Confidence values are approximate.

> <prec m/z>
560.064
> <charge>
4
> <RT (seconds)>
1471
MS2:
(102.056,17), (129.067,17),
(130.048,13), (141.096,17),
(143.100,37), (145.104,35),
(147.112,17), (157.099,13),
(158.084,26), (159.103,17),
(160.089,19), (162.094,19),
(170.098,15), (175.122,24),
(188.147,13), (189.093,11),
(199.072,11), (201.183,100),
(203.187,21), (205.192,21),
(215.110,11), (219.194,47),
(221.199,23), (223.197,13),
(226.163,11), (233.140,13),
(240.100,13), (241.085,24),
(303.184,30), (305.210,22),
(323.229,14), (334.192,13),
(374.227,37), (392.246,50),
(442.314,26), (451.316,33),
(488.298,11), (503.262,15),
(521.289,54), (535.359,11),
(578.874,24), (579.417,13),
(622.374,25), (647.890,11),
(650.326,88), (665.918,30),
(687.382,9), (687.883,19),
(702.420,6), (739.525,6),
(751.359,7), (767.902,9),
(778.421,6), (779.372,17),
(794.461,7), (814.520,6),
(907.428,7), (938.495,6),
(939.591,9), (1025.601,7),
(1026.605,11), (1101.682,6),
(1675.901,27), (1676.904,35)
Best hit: [iTRAQ8plex]-SEEEQSSSSVK[iTRAQ8plex]K[iTRAQ8plex]
Probability: 99%
Modified residues: an iTRAQ 8-plex tag on the N-terminus, an iTRAQ 8-plex tag on K11 and an iTRAQ 8-plex tag on K12
Chemical formula: C73[13C]21H161N24[15N]3O34
Taxon: Homo sapiens
Neutral mass: 2236.227 Da
Stretches of unproven order: S9-V10
Assignments:
650.326: b3
521.289: b2
392.246: b1
451.316: y1
665.918: y7^2+
442.314: y2^2+
578.874: y5^2+
305.210: tag ion
102.056: imm. E
779.372: b4
226.163: y1^2+
535.359: y4^2+
794.461: y9^2+
907.428: b5

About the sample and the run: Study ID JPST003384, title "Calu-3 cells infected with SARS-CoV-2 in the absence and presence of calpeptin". organism=Homo sapiens. Sample details: strain: Calu-3; material: cells. The protease here was trypsin. The instrument was TripleTOF 5600.